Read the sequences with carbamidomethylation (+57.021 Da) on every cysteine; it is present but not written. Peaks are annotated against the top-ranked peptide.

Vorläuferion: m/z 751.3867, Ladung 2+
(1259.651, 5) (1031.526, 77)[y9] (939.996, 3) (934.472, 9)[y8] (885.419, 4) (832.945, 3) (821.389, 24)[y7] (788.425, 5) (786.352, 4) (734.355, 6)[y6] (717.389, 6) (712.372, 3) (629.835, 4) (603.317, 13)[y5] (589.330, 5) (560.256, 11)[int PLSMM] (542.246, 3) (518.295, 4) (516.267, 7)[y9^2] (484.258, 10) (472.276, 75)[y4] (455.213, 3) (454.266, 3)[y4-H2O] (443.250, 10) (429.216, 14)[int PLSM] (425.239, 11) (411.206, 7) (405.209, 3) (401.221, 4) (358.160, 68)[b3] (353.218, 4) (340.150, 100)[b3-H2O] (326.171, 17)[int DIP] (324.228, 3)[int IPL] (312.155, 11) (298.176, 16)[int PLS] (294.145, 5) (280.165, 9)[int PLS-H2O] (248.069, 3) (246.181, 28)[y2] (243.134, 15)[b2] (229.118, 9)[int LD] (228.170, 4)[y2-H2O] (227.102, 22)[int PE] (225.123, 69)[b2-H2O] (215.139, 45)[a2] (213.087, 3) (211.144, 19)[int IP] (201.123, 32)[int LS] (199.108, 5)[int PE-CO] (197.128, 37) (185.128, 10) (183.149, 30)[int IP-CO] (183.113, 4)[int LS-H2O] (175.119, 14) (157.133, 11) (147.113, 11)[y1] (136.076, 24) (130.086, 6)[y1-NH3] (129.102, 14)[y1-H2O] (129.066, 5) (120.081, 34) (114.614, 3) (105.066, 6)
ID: ELDIPLSMMPEVK
Confidence: high
Could also be: -
Theoretical neutral mass: 1500.7568 Da
Share of listed intensity explained: 74%
Source protein: Glycerol kinase (glpK, B6ER09)
Position in protein: 207-219
Organism: Aliivibrio salmonicida
Neutral mass: 1500.759 Da
Residues the ladder does not order: E1-L2, P10-E11
Looks chimeric with: ALISVSDKTGIVEFAQALTER, charge 3, m/z 750.08; its peaks: y1 175.119, b2 185.128, y3 405.209, y4 518.295, y5 589.330, y6 717.389, y7 788.425

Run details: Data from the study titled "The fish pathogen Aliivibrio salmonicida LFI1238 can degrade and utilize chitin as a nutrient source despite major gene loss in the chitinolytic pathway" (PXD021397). organism=Aliivibrio salmonicida LFI1238. The study tests whether the fish pathogen Aliivibrio salmonicida LFI1238 can degrade and use chitin despite gene decay in its chitinolytic pathway. Proteomics was done on cultures grown on beta-chitin as the sole carbon source, split into supernatant, cell pellet and substrate-bound fractions, to detect the chitinase and lytic polysaccharide monooxygenases. The protein sample was treated with trypsin for digestion. The spectra come from Q Exactive, and fragmentation was by HCD.